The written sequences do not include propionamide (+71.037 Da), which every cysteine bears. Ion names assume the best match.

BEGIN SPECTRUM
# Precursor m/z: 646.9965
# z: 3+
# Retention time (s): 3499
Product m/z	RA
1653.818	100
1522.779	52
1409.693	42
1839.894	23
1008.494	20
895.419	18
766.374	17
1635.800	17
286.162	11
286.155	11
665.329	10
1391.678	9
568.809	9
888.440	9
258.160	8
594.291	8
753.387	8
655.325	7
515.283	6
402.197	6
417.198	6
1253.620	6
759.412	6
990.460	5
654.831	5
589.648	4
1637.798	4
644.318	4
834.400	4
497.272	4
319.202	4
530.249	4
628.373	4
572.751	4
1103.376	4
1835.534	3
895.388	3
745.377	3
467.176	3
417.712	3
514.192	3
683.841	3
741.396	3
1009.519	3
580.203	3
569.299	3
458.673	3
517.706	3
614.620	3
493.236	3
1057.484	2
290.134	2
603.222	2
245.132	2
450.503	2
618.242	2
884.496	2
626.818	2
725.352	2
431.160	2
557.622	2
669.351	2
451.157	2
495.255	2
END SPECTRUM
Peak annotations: 319.202 (y(3) +TAK) | 594.291 (y(5) +TC) | 665.329 (y(6) +A) | 766.374 (y(7) +T) | 895.419 (y(8) +E) | 1008.494 (y(9) +L) | 568.809 (y(10)++ +K) | 654.831 (y(12)++ +GD) | 1409.693 (y(13) +T) | 1522.779 (y(14) +L) | 1653.818 (y(15) +M) | 1839.894 (y(16) +W) | 286.155 (b(2) +VW) | 417.198 (b(3) +M) | 1391.678 (y(13)-H2O) | 753.387 (y(14)-NH3++) | 1635.800 (y(15)-H2O) | 258.160 (a(2)) | 245.132 (internal ML) | 402.197 (internal TGDK)
Candidate peptides:
1. VWMLTGDKLETATCTAK [0.99]
Chemical formula: C84H139N21O27S2 | Precursor error: +4.4 ppm | Bond coverage: 12 of 16 | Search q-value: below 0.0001 | From protein: Probable phospholipid-transporting ATPase IIA (ATP9A, O75110) | Organism: Homo sapiens | Measured neutral mass: 1937.968 Da | Stretches of unproven order: G6-D7, T13-C14, T15-K17

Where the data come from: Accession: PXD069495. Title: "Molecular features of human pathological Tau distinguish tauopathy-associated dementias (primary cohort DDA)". The sample was obtained from Homo sapiens. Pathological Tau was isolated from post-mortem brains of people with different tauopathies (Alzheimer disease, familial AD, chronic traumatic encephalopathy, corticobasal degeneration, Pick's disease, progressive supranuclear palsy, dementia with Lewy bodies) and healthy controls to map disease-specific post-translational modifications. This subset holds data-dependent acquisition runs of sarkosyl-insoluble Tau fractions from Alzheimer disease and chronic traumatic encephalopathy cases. Conditions of this sample: material: cerebral cortex; clinical group: chronic traumatic encephalopathy; extract: sarkosyl-insoluble fraction. Protease: trypsin. Mass spectrometer used: timsTOF Pro.